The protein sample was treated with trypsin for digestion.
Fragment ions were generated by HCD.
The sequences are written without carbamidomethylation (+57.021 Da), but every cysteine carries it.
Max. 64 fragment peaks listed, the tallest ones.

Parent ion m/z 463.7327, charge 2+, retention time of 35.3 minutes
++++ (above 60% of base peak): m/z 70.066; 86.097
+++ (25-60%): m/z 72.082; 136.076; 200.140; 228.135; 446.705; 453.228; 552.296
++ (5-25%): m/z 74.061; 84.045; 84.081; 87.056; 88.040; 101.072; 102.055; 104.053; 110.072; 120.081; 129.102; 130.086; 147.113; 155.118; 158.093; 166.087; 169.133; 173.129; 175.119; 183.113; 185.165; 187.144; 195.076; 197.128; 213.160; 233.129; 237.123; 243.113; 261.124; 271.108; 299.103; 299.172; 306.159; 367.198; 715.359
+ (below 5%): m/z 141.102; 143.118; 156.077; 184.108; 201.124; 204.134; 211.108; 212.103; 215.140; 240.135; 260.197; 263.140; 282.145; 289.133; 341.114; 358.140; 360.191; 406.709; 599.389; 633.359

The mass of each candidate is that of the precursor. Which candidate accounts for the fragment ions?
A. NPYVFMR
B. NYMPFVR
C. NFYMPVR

A, NPYVFMR.

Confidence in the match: confident, 99%
Peak annotations: immonium P = 70.07 | immonium V = 72.08 | a1 = 87.06 | immonium M = 104.05 | immonium F = 120.08 | immonium Y = 136.08 | y1-NH3 = 158.09 | y1 = 175.12 | a2 = 184.11 | b2-NH3 = 195.08 | b2 = 212.10 | y2-NH3 = 289.13 | y2 = 306.16 | b3-NH3 = 358.14 | int. PYV = 360.19 | y6²⁺ = 406.71 | y3 = 453.23 | y4 = 552.30 | y5 = 715.36